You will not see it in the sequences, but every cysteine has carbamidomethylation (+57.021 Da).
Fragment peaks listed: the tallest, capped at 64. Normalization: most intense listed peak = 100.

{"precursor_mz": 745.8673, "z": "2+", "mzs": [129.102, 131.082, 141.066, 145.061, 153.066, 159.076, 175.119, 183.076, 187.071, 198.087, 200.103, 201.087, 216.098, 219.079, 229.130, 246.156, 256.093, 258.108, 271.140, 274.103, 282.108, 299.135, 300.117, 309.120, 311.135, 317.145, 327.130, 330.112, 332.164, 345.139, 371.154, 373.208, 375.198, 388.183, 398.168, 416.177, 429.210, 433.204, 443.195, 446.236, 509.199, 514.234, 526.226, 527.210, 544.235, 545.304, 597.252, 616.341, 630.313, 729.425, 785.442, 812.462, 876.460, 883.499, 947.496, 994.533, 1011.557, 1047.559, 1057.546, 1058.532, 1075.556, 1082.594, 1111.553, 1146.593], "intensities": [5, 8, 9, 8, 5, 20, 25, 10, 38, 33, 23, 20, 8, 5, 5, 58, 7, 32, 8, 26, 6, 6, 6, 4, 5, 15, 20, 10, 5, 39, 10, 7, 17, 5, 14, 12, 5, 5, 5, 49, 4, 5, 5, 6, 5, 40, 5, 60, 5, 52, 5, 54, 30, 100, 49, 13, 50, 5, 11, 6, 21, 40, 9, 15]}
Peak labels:
883.499: y9-CH4SO
616.341: y6
246.156: y2
812.462: y8-CH4SO
729.425: y7
1011.557: y10-CH4SO
947.496: y9
446.236: y4
545.304: y5
1082.594: y11-CH4SO
345.139: b4
187.071: GE internal
198.087: b3-H2O
258.108: GEA internal
876.460: y8
274.103: SGE internal
175.119: y1
200.103: AQ internal
1075.556: y10
201.087: EA internal
327.130: b4-H2O
159.076: b2
375.198: y3
317.145: a4
1146.593: y11
398.168: b5-H2O
416.177: b5
1057.546: y10-H2O
183.076: EA-H2O internal
141.066: b2-H2O
216.098: b3
131.082: a2
271.140: AQA internal
145.061: SG internal
256.093: SGE-H2O internal
1058.532: y10-NH3
527.210: b6-NH3
229.130: y2-NH3
388.183: a5
544.235: b6
526.226: b6-H2O
332.164: AM(ox)L internal
219.079: AM(ox) internal
429.210: y4-NH3
Peptide call: ASGEAQAM(ox)LAVAEAR (confidence 99%)
Formula: C60H103N19O23S; Theoretical neutral mass: 1489.7195 Da; Mass error: +0.4 ppm; Share of listed intensity explained: 89%; Bonds covered: 13 of 14; Neutral mass: 1489.720 Da

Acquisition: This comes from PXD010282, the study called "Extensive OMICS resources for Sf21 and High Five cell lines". Species in the dataset: Spodoptera frugiperda and Trichoplusia ni. Sample details: strain: Sf21; material: cells; extract: tryptic peptides, high pH reversed-phase prefractionated; method: MaxQuant Andromeda peak list, HCD FTMS. Peptides were produced with trypsin as the protease. Fragments with a clear isotope pattern were recalculated as singly charged ions.